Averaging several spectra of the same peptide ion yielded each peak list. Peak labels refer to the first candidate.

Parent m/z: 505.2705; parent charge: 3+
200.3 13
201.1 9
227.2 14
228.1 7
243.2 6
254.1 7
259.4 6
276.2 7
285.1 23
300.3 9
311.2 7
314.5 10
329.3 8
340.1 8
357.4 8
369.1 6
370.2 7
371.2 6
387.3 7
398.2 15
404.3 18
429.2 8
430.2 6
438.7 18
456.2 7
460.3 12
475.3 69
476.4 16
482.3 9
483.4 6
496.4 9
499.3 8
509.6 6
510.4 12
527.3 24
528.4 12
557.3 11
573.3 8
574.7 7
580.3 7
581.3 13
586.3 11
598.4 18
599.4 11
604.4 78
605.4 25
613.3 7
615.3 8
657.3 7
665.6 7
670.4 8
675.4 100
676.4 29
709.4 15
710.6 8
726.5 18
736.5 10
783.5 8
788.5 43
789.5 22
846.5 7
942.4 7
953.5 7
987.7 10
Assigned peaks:
ion	m/z
y2	276.2
b3	285.1
y3-NH3	387.3
b4	398.2
y3	404.3
y4	475.3
y4+i	476.4
b5-NH3	510.4
b5	527.3
b6-H2O	580.3
b6-NH3	581.3
y5-H2O	586.3
b6	598.4
y5	604.4
y5+i	605.4
y11^2	615.3
y6-H2O	657.3
b13^2	670.4
y6	675.4
y6+i	676.4
b7-NH3	709.4
b7-NH3+i	710.6
b7	726.5
y7	788.5
y7+i	789.5
y9	987.7
Top candidate: VANLEAQLAEAQTR - near certain, 99%
Modifications: none | Formula: C63H108N20O23 | Calculated mass: 1512.7896 Da | Explained intensity: 65% | Protein match: Protein GrpE (grpE, P09372) | Location: 44-57 | Organism: Escherichia coli

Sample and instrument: Sample organism: Escherichia coli. The fragmentation method was HCD. Fragment tolerance: 0.5 m/z.